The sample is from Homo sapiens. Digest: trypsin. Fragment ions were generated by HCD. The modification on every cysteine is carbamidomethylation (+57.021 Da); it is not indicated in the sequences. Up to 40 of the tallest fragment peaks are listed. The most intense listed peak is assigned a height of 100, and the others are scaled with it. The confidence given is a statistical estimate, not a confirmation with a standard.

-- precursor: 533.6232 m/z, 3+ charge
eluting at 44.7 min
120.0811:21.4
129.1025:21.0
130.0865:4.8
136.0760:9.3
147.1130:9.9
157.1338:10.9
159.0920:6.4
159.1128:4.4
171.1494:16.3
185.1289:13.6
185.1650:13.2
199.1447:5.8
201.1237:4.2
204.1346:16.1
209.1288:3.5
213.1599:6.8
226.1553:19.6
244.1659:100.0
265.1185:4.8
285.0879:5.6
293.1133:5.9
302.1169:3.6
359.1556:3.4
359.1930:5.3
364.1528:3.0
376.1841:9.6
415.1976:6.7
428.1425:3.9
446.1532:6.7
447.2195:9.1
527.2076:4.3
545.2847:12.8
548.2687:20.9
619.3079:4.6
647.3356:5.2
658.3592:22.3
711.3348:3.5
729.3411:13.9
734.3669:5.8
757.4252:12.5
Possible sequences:
#1 IAVGSDADIVIWDPK | 0.90
Mods: none | Monoisotopic mass: 1597.8352 Da | Source protein: Dihydropyrimidinase (DPYS, Q14117) | Protein positions: 395-409 | Protein's organism: Homo sapiens | Observed mass: 1597.848 Da
What each peak is:
y1-H2O 129.1025
y1-NH3 130.0865
y1 147.1130
a2 157.1338
Imm-W 159.0920
b2 185.1289
int(IV-CO) 185.1650
int(IV) 213.1599
y2-H2O 226.1553
y2 244.1659
int(VGSD) 359.1556
y3 359.1930
int(IWD) 415.1976
y5 658.3592
b8-H2O 711.3348
b8 729.3411
y6 757.4252